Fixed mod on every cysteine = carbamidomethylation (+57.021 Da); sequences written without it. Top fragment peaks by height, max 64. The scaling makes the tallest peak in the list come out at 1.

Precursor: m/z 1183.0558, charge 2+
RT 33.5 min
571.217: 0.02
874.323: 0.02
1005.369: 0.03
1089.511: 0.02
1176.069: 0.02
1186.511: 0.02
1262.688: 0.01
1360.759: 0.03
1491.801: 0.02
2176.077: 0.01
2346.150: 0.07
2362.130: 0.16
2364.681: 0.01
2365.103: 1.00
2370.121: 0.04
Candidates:
1. STGKPTLYNVSLVMSDTAGTCY 60%
Fragment matches:
571.217: 0.02 "y5+"
874.323: 0.02 "y8+"
1005.369: 0.03 "y9+"
1089.511: 0.02 "none"
1176.069: 0.02 "none"
1186.511: 0.02 "none"
1262.688: 0.01 "none"
1360.759: 0.03 "b13+"
1491.801: 0.02 "b14+"
2176.077: 0.01 "none"
2346.150: 0.07 "none"
2362.130: 0.16 "none"
2364.681: 0.01 "none"
2365.103: 1.00 "prec+"
2370.121: 0.04 "none"

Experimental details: Sample organism: Homo sapiens. Protein digestion was performed with trypsin. The instrument in this experiment was maXis.